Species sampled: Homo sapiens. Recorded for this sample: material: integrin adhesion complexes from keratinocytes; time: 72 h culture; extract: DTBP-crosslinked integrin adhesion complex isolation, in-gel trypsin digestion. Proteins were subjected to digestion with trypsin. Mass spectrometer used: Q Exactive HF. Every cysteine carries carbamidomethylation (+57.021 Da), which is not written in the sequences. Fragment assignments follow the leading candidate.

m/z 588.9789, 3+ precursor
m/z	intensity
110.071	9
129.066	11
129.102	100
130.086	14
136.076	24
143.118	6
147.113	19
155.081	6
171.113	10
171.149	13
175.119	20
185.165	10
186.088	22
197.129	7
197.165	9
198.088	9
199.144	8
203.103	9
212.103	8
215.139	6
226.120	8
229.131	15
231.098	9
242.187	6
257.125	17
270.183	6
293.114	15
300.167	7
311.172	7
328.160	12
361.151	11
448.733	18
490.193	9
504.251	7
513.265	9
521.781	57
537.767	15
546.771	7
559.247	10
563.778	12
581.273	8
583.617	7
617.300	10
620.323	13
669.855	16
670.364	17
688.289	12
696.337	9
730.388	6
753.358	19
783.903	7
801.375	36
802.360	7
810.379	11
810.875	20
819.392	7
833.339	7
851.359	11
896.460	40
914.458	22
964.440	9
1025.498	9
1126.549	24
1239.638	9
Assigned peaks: 110.071 -> immonium H | 129.066 -> b2 | 175.119 -> y1 | 186.088 -> b3 | 229.131 -> a4 | 257.125 -> b4 | 270.183 -> internal AVV | 300.167 -> a5 | 328.160 -> b5 | 448.733 -> y7++ | 504.251 -> y8-H2O++ | 563.778 -> y9++ | 620.323 -> y10++ | 669.855 -> y11++ | 670.364 -> y5 | 896.460 -> y7 | 1025.498 -> y8 | 1126.549 -> y9 | 1239.638 -> y10
Sequences that fit:
1. AGGAAVVITEPEHTKER (confidence 0.99)
Mods: none
Chemical formula: C75H125N23O26
Precursor error: -1.0 ppm
Bonds covered: 11 of 16
Protein match: Protein RCC2 (RCC2, Q9P258)
Position in protein: 78-94
Observed mass: 1763.915 Da
Order not shown by the fragments: A1-G2, P11-E12, H13-E16